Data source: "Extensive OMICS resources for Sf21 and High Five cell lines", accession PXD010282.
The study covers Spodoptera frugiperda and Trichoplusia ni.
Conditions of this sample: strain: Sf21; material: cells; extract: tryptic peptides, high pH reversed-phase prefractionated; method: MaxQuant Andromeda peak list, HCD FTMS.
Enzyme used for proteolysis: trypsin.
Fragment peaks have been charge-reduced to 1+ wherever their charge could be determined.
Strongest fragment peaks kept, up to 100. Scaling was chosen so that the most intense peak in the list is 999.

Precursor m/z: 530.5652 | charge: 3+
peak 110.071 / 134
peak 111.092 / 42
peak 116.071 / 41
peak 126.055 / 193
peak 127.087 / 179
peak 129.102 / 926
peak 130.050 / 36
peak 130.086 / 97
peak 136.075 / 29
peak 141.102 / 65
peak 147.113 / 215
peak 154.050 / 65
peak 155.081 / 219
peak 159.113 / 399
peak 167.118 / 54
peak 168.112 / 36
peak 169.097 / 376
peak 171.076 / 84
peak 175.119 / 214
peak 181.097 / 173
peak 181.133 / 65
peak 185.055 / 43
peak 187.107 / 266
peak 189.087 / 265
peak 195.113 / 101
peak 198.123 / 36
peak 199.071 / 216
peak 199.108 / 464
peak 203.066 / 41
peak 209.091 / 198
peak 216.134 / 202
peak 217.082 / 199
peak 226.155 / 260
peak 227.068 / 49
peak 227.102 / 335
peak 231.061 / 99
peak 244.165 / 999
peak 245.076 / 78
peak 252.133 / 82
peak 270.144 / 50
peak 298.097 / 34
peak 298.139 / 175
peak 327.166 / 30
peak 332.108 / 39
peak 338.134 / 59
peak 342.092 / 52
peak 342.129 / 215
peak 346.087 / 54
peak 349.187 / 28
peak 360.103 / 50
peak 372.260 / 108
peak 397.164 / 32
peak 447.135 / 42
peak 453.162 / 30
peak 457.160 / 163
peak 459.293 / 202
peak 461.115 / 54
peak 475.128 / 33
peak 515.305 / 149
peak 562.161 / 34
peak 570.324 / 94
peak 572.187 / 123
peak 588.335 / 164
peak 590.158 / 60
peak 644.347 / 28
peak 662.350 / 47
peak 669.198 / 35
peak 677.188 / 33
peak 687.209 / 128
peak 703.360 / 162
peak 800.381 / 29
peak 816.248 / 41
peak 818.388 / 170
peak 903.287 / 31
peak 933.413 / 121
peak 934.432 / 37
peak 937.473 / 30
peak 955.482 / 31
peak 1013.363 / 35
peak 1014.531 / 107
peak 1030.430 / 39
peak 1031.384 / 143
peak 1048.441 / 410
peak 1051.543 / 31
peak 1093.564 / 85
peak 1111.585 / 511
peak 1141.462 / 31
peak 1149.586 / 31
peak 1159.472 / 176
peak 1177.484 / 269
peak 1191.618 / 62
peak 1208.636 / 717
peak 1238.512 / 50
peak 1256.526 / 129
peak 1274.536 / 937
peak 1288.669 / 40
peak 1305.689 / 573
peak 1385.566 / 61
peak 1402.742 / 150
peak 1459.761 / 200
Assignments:
  147.113 y1 +K
  244.165 y2 +P
  372.260 y3 +K
  459.293 y4 +S
  588.335 y5 +E
  703.360 y6 +D
  818.388 y7 +D
  933.413 y8 +D
  1048.441 y9 +D
  1177.484 y10 +E
  1274.536 y11 +P
  187.107 b2 +VS
  129.102 y1-H2O
  130.086 y1-NH3
  226.155 y2-H2O
  570.324 y5-H2O
  800.381 y7-H2O
  1030.430 y9-H2O
  1159.472 y10-H2O
  1256.526 y11-H2O
  1385.566 y12-H2O
  169.097 b2-H2O
  298.139 b3-H2O
  159.113 a2
  332.108 int. DES
  342.092 int. EDD-H2O
  342.129 int. PED
  346.087 int. DDD
  360.103 int. EDD
  447.135 int. DDES
  461.115 int. DDDD
  475.128 int. EDDD
  572.187 int. PEDDD
  687.209 int. PEDDDD
Best match: VSEPEDDDDESKPK - 99%
Formula: C64H100N16O31; Precursor mass error: -0.2 ppm; Matched intensity: 49%; Bond coverage: 12 of 13; From protein: Zinc finger protein 91 isoform X1 (LOC118278924, A0A9R0DHW4); Residues: 203-216; Protein's organism: Spodoptera frugiperda